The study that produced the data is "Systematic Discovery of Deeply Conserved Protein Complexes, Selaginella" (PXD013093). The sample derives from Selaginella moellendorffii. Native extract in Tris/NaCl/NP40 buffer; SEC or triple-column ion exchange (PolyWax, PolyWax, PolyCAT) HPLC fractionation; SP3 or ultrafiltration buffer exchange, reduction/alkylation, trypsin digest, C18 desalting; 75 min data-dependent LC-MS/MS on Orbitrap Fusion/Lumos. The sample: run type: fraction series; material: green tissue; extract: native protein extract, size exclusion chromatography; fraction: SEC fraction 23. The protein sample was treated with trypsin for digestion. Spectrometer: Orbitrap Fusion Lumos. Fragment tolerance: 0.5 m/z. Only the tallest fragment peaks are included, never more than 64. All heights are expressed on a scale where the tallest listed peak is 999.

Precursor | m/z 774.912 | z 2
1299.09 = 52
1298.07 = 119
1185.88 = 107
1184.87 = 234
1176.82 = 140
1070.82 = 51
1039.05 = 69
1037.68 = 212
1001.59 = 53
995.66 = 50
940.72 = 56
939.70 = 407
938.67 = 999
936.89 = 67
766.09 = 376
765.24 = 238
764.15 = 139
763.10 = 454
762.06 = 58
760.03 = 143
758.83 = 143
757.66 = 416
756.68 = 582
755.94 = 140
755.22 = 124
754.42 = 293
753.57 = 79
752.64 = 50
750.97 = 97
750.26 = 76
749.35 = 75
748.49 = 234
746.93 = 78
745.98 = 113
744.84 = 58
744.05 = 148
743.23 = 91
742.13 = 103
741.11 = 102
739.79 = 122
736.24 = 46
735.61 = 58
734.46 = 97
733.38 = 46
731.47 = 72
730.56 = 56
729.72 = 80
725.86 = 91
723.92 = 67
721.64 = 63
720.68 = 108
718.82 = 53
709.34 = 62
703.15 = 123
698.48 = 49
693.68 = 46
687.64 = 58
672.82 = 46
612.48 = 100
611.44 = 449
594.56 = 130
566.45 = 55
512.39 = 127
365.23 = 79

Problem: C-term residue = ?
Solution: K = lysine.

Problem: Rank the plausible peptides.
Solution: NHLFVPGPTNVPEK [confident]

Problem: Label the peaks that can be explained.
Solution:
y6: 687.64
y9: 938.67
y10: 1037.68
y11: 1184.87
y12: 1298.07
b3: 365.23
b4: 512.39
b5: 611.44
b11: 1176.82
b5-17: 594.56
b7-17: 748.49
p-18(2+): 766.09
b5+i: 612.48
b7-17+i: 749.35
y9+i: 939.70
y11+i: 1185.88
y12+i: 1299.09

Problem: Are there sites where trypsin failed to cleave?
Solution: No.

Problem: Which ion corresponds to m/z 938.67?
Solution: Peak at m/z 938.67, assigned y9: the last 9 residues (PGPTNVPEK), charge 1+.